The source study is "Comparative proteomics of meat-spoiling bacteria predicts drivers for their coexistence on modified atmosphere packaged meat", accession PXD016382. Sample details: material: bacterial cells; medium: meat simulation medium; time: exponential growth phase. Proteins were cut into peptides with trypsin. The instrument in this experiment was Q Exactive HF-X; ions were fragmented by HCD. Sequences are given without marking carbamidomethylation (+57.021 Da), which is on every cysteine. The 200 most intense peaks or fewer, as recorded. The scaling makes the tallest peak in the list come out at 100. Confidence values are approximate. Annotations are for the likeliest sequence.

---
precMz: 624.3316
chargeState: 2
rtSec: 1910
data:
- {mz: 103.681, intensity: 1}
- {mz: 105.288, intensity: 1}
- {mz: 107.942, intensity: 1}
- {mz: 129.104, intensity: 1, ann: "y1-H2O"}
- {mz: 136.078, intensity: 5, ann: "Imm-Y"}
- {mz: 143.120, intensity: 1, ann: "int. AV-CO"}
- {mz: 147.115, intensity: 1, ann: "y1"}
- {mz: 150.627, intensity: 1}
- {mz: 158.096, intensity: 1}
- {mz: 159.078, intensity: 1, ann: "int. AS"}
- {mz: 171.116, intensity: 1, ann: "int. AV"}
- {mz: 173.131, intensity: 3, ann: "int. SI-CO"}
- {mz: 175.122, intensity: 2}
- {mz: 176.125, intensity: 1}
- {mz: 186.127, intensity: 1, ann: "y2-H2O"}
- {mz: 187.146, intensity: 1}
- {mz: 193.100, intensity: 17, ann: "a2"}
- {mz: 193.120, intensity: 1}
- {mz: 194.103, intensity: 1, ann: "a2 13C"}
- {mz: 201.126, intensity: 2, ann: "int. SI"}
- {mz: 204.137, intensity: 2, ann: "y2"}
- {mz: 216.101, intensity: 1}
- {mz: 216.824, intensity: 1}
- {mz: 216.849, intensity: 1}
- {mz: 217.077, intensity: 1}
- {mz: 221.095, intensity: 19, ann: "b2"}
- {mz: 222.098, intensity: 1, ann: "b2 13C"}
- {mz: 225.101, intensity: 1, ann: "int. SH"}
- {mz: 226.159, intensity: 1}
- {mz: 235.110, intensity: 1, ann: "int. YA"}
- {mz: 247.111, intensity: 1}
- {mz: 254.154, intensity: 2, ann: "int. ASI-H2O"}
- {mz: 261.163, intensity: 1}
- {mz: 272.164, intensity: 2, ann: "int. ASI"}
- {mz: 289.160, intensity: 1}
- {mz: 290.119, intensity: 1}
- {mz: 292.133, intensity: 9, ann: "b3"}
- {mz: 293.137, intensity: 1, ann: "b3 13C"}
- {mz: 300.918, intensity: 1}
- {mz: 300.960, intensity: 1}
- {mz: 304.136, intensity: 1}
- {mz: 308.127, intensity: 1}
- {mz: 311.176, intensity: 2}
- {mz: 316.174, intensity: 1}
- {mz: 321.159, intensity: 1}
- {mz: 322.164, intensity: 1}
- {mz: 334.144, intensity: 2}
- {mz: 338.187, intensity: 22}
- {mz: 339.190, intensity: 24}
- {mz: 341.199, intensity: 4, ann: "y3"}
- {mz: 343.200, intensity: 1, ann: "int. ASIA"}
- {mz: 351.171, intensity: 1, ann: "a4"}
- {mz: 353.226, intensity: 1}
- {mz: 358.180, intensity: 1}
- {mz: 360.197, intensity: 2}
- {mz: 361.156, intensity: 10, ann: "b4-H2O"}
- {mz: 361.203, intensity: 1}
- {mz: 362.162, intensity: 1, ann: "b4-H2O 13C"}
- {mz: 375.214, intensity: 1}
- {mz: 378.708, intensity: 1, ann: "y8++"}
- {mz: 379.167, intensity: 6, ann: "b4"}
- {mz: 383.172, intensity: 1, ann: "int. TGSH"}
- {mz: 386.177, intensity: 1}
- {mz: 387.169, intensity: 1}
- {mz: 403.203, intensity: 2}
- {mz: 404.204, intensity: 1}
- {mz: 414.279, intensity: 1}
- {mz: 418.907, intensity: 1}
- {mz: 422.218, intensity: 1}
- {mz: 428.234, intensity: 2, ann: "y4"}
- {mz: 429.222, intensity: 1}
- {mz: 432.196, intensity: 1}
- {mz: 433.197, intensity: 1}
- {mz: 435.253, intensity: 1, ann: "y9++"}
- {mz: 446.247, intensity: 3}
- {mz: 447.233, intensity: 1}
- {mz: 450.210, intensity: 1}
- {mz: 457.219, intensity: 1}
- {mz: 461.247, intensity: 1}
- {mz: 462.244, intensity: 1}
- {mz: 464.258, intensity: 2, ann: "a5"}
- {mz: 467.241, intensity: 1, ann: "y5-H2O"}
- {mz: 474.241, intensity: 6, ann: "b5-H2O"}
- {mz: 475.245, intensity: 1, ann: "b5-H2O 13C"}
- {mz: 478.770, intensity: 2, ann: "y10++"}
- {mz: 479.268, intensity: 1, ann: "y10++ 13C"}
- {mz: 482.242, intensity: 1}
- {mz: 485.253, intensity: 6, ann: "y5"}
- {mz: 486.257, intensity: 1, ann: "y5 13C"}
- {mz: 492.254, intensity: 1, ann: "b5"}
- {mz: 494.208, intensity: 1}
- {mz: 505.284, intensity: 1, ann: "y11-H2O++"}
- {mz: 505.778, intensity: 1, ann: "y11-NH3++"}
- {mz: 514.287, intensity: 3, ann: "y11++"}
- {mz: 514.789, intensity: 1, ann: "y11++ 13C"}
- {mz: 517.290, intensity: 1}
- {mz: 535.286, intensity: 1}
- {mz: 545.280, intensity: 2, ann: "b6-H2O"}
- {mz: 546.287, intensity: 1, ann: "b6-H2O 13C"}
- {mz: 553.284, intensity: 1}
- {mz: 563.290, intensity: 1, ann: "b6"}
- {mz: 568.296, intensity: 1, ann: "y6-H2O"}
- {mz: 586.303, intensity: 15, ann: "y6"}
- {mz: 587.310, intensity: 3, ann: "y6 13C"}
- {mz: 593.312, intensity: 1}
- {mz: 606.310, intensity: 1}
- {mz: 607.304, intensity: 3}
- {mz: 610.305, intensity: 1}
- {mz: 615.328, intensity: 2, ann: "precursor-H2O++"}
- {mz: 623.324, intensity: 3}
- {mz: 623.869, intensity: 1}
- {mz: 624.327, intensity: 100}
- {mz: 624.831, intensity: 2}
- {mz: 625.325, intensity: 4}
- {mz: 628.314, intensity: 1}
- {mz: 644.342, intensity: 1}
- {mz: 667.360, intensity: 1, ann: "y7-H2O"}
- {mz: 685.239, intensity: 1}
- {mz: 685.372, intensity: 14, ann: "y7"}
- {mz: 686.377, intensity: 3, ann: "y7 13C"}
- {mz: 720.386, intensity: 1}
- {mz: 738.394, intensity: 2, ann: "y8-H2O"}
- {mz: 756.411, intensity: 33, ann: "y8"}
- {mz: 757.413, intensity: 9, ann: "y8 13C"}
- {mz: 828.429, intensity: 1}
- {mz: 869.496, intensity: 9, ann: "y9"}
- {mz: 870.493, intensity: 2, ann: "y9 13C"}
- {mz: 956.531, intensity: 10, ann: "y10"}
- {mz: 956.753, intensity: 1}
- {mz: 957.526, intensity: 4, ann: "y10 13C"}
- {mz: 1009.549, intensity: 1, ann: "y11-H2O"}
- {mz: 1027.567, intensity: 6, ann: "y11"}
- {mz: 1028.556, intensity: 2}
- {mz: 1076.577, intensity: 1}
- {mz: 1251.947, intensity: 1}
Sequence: GYASIAVTGSHGK (99%)
Molecular formula: C54H86N16O18 | Calculated monoisotopic mass: 1246.6306 Da | Precursor error: +14.5 ppm | Bond coverage: 11 of 12 | Organism: Brochothrix thermosphacta | Precursor neutral mass: 1246.649 Da | Residues the ladder does not order: G1-Y2